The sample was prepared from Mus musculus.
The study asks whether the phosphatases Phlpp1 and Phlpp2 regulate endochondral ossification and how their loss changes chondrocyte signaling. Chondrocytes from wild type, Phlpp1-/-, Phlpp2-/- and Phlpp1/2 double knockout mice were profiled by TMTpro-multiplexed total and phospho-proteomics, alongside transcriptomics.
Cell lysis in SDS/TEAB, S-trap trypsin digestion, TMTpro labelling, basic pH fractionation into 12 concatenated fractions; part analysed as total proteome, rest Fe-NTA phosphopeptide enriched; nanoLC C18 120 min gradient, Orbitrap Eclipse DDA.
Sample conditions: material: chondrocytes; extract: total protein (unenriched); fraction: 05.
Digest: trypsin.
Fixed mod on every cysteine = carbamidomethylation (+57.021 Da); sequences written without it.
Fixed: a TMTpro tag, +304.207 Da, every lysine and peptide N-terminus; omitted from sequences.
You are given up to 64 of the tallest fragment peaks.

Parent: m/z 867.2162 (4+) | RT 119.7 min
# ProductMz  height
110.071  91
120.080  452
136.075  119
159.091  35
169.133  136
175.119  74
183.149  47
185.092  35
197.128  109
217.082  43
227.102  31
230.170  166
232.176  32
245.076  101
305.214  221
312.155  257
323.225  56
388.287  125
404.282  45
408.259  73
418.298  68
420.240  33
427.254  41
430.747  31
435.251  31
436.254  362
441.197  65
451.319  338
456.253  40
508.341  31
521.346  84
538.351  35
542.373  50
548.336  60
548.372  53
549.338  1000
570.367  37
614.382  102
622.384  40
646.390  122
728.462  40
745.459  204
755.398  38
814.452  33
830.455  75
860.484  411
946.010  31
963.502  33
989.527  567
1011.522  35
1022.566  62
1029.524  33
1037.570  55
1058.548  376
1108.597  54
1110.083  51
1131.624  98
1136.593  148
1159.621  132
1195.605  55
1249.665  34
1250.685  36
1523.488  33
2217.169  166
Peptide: MLPVDEFLPVMFDKHPMSEYK
Confidence: 99%
Chemical formula: C142[13C]21H252N28[15N]6O41S3
Precursor mass error: -0.3 ppm
Bonds covered: 14 of 20
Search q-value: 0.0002
Measured neutral mass: 3464.836 Da
Stretches of unproven order: P9-D13, P16-M17, S18-E19
Assignments: {"b2": 549.338, "b6": 989.527, "F immonium": 120.080, "b5": 860.484, "y6": 1058.548, "b1": 436.254, "y1": 451.319, "internal-PVD": 312.155, "tag ion": 305.214, "b4": 745.459, "y13": 2217.169, "b7": 1136.593, "internal-PV-CO": 169.133, "b3": 646.390, "Y immonium": 136.075, "internal-PV": 197.128, "y2": 614.382, "internal-DE": 245.076, "H immonium": 110.071, "a2": 521.346, "y4": 830.455, "a1": 408.259, "internal-PVDE": 441.197, "internal-PVMFDK": 1022.566, "internal-DK": 548.336, "y7": 1195.605, "a7": 1108.597, "internal-KH-CO": 542.373, "internal-SE": 217.082, "internal-KH": 570.367, "y8++": 814.452}